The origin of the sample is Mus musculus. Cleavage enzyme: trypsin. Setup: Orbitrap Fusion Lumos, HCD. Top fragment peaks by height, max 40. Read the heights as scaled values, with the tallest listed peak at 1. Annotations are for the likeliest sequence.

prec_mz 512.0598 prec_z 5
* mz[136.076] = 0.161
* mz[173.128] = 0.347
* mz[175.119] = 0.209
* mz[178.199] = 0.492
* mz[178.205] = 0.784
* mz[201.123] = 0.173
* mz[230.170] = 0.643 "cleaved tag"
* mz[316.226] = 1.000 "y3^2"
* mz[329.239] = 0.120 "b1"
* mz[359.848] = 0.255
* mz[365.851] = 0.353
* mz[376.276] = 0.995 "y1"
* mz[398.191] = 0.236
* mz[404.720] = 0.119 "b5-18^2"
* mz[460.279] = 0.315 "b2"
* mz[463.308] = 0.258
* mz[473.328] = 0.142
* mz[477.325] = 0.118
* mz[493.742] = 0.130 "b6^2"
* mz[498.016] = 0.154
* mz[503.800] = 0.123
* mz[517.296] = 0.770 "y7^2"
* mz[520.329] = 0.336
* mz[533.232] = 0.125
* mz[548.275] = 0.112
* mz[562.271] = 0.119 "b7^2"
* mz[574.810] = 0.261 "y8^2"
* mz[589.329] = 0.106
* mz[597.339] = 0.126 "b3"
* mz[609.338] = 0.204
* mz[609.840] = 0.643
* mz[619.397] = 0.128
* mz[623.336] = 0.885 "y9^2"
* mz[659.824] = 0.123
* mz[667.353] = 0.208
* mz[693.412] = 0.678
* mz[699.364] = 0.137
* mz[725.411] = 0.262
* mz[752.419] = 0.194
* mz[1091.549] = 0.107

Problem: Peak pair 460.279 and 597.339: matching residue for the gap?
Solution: Gap 137.060: histidine (H), residue mass 137.059.

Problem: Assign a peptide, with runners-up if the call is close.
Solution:
* (+229.16)-VMHTQC(+57.02)HSTPDSAEDVRK(+229.16) (confidence 99%)

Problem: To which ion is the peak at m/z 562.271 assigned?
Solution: Ion: b7^2. m/z: 562.271. Corresponds to the first 7 residues (VMHTQCH), charge 2+.